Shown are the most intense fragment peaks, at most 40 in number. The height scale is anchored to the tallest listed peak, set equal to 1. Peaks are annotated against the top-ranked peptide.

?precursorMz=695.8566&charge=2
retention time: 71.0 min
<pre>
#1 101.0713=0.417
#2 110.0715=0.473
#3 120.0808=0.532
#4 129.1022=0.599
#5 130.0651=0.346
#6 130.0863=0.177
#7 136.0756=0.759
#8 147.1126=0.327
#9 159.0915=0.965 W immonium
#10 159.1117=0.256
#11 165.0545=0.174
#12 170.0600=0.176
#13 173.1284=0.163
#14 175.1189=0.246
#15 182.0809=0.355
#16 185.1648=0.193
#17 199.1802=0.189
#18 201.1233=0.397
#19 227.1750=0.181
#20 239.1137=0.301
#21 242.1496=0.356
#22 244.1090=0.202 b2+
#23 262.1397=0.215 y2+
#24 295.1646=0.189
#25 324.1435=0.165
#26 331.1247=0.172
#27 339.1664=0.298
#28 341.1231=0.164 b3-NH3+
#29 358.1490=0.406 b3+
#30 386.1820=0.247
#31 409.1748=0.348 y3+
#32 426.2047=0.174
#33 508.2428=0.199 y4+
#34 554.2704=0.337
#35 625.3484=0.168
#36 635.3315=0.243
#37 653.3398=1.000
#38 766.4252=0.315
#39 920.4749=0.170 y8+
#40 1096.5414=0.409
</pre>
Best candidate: WGNIVDVVVM(ox)KD - high, 99%
Calculated mass: 1389.6962 Da
Precursor error: +1.7 ppm
Cleavages seen: 6 of 11
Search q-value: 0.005
Measured neutral mass: 1389.699 Da
Order taken from the database: W1-G2, V5-V8, K11-D12

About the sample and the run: The sample comes from Drosophila melanogaster. The sample was digested using trypsin. Instrument: Q Exactive; fragmentation: HCD.